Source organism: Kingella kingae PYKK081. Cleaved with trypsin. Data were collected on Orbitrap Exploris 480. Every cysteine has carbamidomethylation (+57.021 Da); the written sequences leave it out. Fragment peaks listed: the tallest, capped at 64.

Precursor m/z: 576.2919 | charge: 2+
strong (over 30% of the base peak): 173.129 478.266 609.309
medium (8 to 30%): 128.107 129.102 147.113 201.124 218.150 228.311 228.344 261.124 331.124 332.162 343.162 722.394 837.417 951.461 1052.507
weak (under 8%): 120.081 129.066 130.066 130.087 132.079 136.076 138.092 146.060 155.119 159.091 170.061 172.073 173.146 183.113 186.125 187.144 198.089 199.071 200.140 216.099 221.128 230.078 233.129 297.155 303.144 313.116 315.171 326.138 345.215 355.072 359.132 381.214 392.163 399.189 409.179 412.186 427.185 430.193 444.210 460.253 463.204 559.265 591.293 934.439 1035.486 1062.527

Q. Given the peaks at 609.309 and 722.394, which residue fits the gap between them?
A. Observed difference: 113.085. Matching residue: leucine or isoleucine (L/I). Residue mass: 113.084.

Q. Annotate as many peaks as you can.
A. 147.113: y(1) +K, 218.150: y(2) +A, 381.214: y(3) +Y, 478.266: y(4) +P, 609.309: y(5) +M, 722.394: y(6) +L, 837.417: y(7) +D, 951.461: y(8) +N, 1052.507: y(9) +T, 201.124: b(2) +VT, 430.193: b(4) +ND, 934.439: b(8), 129.102: y(1)-18, 130.087: y(1)-17, 200.140: y(2)-18, 460.253: y(4)-18, 1035.486: y(9)-17, 183.113: b(2)-18, 297.155: b(3)-18, 412.186: b(4)-18, 173.129: a(2), 198.089: int TN-18, 216.099: int TN, 230.078: int ND, 233.129: int PY-28, 261.124: int PY, 313.116: int TND-18, 331.124: int TND, 332.162: int PYA, 343.162: int NDL, 392.163: int MPY, 444.210: int TNDL, 463.204: int MPYA, 136.076: Y immonium

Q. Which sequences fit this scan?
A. VTNDLMPYAK - confident, 99%

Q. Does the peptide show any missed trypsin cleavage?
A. No, none.